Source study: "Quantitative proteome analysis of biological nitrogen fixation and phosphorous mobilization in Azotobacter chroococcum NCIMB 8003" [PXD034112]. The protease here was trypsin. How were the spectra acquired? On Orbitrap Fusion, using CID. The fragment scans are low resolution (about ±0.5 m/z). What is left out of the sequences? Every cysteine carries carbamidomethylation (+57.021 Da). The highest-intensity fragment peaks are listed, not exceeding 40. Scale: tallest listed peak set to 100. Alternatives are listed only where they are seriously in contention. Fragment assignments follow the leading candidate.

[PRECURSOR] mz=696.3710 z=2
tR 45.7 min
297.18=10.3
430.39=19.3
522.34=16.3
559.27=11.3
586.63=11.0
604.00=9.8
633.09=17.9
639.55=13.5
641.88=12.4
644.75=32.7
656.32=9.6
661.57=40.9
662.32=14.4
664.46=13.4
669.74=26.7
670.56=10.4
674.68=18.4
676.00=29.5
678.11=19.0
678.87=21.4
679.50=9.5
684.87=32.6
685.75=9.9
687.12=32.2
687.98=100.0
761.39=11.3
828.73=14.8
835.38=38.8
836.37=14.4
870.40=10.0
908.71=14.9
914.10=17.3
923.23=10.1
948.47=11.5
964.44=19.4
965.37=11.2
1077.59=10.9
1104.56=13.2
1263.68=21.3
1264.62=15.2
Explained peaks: 297.18 is b3-H2O | 430.39 is y4 | 559.27 is y5 | 604.00 is y10²⁺ | 687.12 is precursor-H2O²⁺ | 835.38 is y7 | 836.37 is y7 M+1 | 964.44 is y8 | 965.37 is y8 M+1 | 1077.59 is y9 | 1104.56 is b10 | 1263.68 is y11 | 1264.62 is y11 M+1
ID: KGELEFEEAAIR (0.99)
Formula: C61H98N16O21
Precursor error: +13.1 ppm
Explained intensity: 29%
Bond coverage: 8 of 11
Observed mass: 1390.727 Da
Residues the ladder does not order: F6-E7, I11-R12